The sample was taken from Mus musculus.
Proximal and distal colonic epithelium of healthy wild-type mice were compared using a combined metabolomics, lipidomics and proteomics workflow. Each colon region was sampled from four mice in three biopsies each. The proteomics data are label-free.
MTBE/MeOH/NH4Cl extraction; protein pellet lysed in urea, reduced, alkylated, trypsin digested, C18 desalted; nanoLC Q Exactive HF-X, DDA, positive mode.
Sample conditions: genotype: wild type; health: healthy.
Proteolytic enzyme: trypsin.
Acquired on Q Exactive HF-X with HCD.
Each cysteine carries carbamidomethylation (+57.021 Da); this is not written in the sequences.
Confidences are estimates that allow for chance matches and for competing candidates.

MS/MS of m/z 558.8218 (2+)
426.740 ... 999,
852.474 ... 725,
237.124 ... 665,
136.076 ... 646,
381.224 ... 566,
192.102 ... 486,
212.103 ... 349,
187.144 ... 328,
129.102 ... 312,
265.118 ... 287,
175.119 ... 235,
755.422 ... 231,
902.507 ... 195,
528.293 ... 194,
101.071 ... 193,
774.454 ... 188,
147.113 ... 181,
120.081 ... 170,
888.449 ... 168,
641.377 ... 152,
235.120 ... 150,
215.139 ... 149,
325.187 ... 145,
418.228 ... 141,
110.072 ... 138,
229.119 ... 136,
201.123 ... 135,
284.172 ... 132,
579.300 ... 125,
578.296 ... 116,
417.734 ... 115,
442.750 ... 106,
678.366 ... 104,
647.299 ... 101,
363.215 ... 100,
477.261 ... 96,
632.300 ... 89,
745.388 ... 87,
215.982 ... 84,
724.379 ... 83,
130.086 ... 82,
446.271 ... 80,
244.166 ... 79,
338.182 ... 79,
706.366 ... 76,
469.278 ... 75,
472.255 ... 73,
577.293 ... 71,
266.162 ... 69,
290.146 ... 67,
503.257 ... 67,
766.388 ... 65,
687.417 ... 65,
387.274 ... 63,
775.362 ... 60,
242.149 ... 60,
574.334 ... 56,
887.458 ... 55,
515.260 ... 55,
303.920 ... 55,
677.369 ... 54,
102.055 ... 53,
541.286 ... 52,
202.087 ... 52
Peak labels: 175.119 = y1; 446.271 = y4; 687.417 = y6; 774.454 = y7; 902.507 = y8; 215.139 = b2; 442.750 = y8-H2O 2+; 325.187 = b3-H2O; 187.144 = a2; 101.071 = Q immonium
Proposed peptide: TLQSQLATVR, very likely
Elemental formula: C47H85N15O16
Calculated monoisotopic mass: 1115.6299 Da
Error: -0.7 ppm
Share of listed intensity explained: 15%
Bonds covered: 5 of 9
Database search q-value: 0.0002
Protein's organism: Mus musculus
Observed mass: 1115.629 Da
Order not fixed by the main ion series: T1-L2, Q5-L6, A7-V9
Another precursor seems to contribute: QKAETVQAALEEAQR (3+), giving 503.257 = y4; 632.300 = y5; 745.388 = y6; 887.458 = y8